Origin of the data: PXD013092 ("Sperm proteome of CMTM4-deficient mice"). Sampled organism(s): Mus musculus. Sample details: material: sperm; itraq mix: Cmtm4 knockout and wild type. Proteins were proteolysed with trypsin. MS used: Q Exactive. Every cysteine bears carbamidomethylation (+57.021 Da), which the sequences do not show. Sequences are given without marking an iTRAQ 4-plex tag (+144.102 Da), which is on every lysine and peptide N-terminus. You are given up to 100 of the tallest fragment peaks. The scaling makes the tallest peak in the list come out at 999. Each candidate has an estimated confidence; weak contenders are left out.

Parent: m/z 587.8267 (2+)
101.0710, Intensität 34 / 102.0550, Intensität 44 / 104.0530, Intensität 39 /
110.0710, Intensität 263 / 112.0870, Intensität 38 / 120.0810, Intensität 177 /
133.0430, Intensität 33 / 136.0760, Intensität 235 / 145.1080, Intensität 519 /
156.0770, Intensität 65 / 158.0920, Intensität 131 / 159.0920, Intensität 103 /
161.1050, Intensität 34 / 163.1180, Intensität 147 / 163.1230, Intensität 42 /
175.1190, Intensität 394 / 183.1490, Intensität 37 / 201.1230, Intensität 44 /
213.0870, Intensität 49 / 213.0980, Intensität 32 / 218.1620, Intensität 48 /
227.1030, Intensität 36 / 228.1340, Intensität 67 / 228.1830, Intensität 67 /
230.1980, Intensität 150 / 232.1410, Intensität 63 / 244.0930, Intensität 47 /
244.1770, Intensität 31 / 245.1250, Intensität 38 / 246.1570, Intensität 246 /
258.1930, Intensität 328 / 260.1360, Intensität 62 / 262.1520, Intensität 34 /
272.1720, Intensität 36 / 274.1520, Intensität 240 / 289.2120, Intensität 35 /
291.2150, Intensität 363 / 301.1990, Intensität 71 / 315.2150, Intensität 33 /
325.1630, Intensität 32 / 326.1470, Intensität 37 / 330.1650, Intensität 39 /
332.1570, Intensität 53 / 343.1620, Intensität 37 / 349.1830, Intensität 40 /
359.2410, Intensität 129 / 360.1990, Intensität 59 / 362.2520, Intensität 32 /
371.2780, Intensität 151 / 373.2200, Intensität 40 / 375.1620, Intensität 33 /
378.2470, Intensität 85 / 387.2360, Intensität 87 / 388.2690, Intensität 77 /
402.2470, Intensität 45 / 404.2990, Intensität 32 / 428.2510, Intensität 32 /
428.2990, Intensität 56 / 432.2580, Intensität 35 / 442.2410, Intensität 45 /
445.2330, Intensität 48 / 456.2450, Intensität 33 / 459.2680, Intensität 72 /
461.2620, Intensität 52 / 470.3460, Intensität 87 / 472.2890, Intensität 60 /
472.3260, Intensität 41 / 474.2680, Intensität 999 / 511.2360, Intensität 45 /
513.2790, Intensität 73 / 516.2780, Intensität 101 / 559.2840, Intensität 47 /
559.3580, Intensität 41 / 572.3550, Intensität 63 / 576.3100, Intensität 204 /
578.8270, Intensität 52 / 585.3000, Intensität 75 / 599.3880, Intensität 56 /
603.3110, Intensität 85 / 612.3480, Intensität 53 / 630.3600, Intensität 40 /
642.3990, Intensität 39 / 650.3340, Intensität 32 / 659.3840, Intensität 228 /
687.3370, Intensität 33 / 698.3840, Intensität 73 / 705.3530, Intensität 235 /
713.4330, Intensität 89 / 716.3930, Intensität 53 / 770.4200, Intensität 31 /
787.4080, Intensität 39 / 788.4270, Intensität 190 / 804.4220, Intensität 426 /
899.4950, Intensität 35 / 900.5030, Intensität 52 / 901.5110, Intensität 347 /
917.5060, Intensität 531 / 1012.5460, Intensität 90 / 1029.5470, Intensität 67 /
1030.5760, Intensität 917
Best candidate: ELESLVQGR
Confidence in the match: fairly confident
Not ruled out: nothing close
Modified residues: only the fixed ones; Theoretical neutral mass: 1173.6475 Da; Explained intensity: 30%; Cleavages seen: 8 of 8; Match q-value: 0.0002; Source protein: Phospholipid-transporting ATPase IK (Atp8b3, Q6UQ17); Residues: 460-468; Organism: Mus musculus; Precursor neutral mass: 1173.639 Da
Marked peaks: 101.0710 imm. Q; 102.0550 imm. E; 112.0870 imm. R-NH3; 145.1080 intact tag; 158.0920 y1-NH3; 175.1190 y1; 232.1410 y2; 246.1570 a1; 274.1520 b1; 330.1650 internal LES; 359.2410 a2; 360.1990 y3; 387.2360 b2; 428.2510 internal SLVQ; 442.2410 y4-NH3; 459.2680 y4; 516.2780 b3; 572.3550 y5; 578.8270 precursor-H2O 2+; 585.3000 b4-H2O; 603.3110 b4; 659.3840 y6; 698.3840 b5-H2O; 716.3930 b5; 770.4200 y7-H2O; 788.4270 y7; 901.5110 y8